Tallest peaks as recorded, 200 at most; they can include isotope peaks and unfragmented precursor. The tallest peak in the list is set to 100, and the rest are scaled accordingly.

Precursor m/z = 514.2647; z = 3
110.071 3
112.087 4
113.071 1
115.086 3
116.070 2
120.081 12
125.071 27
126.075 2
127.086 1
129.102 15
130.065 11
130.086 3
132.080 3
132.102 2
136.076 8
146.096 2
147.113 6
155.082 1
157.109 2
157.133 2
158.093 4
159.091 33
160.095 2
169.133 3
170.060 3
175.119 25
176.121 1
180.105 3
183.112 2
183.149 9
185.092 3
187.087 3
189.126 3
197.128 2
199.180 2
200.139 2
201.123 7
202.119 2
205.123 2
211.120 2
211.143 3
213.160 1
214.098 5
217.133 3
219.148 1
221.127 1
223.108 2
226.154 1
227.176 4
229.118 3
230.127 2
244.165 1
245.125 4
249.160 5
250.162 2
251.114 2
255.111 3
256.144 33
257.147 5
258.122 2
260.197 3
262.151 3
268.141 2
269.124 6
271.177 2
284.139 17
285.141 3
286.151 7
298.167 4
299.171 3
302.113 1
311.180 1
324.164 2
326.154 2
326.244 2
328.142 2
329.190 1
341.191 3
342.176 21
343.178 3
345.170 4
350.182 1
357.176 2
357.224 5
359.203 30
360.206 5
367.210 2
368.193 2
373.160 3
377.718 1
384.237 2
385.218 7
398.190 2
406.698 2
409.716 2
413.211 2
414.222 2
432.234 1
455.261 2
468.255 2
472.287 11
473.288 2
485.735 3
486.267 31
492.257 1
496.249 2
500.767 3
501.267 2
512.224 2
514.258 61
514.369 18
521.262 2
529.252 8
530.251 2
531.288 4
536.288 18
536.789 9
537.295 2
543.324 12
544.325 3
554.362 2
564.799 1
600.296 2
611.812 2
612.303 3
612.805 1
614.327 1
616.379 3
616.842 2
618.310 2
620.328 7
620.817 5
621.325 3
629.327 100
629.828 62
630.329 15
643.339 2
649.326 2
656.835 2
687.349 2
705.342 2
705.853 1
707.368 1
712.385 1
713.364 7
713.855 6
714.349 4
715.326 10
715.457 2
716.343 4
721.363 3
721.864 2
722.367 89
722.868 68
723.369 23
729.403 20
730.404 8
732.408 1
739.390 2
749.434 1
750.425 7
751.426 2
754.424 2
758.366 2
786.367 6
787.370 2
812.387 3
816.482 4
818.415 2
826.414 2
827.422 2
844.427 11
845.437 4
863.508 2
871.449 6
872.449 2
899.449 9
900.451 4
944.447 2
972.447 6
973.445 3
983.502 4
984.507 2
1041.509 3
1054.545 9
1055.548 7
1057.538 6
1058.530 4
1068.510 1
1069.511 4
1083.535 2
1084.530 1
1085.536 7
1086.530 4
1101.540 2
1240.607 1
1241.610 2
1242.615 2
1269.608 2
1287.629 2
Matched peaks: 175.119 y1, 262.151 y2, 359.203 y3, 180.105 y3^2+, 472.287 y4, 543.324 y5, 729.403 y6, 844.427 y7, 500.767 y8^2+, 536.288 y9^2+, 629.327 y10^2+, 722.367 y11^2+, 284.139 b2, 812.387 b6, 406.698 b6^2+, 157.109 y1-H2O, 158.093 y1-NH3, 245.125 y2-NH3, 341.191 y3-H2O, 342.176 y3-NH3, 455.261 y4-NH3, 826.414 y7-H2O, 983.502 y8-NH3, 492.257 y8-NH3^2+, 1054.545 y9-NH3, 620.817 y10-NH3^2+, 713.364 y11-H2O^2+, 713.855 y11-NH3^2+, 256.144 a2, 183.149 internal-LP-CO, 185.092 internal-PS, 211.143 internal-LP, 230.127 internal-WA-CO, 258.122 internal-WA, 302.113 internal-DW, 414.222 internal-WAR, 529.252 internal-WARD, 112.087 immonium R-NH3, 159.091 immonium W, 160.095 immonium W 13C, 176.121 y1 13C, 257.147 a2 13C, 285.141 b2 13C, 343.178 y3-NH3 13C, 360.206 y3 13C, 473.288 y4 13C, 501.267 y8^2+ 13C, 530.251 internal-WARD 13C, 536.789 y9^2+ 13C, 537.295 y9^2+ 13C2, 544.325 y5 13C, 629.828 y10^2+ 13C, 630.329 y10^2+ 13C2, 722.868 y11^2+ 13C, 723.369 y11^2+ 13C2, 730.404 y6 13C, 827.422 y7-H2O 13C, 845.437 y7 13C, 984.507 y8-NH3 13C, 1055.548 y9-NH3 13C
Peptide: PWWARDWALPSR, probability 99%
Modified residues: none
Cleavages seen: 11 of 11

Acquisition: Sample details: run type: standard. Fragmentation by HCD. These are synthetic peptides, not a digest.